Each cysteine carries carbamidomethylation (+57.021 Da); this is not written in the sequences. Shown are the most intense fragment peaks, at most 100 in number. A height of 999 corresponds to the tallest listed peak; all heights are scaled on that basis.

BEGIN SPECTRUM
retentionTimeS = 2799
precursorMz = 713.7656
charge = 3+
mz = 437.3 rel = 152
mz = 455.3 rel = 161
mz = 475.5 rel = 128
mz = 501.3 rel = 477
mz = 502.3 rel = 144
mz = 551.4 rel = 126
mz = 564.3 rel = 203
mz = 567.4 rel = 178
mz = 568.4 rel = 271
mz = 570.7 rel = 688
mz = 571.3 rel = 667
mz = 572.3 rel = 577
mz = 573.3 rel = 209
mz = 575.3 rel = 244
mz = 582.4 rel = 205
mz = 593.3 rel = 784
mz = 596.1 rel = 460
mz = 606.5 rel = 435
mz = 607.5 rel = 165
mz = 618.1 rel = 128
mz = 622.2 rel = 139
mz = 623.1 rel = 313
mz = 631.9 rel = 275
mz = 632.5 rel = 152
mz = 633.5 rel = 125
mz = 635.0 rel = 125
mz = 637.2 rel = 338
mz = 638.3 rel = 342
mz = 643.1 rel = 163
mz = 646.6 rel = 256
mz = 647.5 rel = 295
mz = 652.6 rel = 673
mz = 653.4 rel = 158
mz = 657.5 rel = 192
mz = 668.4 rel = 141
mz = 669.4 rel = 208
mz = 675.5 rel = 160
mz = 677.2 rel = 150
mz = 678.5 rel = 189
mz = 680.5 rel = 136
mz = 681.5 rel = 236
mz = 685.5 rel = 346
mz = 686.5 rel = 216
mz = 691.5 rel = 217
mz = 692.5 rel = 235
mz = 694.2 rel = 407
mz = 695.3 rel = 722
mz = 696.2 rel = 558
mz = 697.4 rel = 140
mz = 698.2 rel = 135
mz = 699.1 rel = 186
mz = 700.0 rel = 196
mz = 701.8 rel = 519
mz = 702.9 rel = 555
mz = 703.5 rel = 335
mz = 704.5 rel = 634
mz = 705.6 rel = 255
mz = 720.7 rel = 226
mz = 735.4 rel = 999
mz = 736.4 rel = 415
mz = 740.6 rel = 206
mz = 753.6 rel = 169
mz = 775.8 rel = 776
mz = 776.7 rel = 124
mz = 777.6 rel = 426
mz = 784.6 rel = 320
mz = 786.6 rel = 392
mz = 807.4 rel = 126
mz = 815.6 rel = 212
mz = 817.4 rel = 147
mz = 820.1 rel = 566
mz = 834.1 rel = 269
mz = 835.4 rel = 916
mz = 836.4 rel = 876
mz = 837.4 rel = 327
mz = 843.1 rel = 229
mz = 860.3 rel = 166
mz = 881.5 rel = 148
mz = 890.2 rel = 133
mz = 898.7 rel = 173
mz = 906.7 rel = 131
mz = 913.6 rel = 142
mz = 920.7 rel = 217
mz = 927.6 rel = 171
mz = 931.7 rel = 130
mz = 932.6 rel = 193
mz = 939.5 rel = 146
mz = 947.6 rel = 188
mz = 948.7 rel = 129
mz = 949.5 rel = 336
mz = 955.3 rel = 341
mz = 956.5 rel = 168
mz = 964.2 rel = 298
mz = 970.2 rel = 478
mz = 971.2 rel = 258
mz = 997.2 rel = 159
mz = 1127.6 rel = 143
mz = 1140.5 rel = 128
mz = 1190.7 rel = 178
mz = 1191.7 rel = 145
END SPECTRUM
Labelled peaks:
ion	m/z
y7	735.4
b12^2+	652.6
b15^2+	820.1
b13^2+	702.9
y5	501.3
b11^2+	596.1
y7 isotope	736.4
y15^2+	786.6
y9	949.5
b14^2+	784.6
y18^2+	964.2
b5	568.4
y16^2+	843.1
b18^2+	947.6
b11	1190.7
b7	753.6
b4	455.3
b19^2+	997.2
b4-H2O	437.3
b8	881.5
b11 isotope	1191.7
y5 isotope	502.3
Candidate: VILEIGQKPVILTYAPGTVK
Reliability: 99%
Mods: none | Elemental formula: C101H171N23O27 | Calculated mass: 2138.2715 Da | Intensity explained: 25% | Bond coverage: 12 of 19 | Order taken from the database: V1-I2, L3-E4, G6-Q7, P9-I11, P16-T18

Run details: The sample: run type: standard; material: synthetic tryptic peptide pool. MS2 spectra: CID, acquired on Orbitrap Fusion ETD. Fragment masses are of low resolution, good to about 0.5 m/z. The peptides are synthetic standards.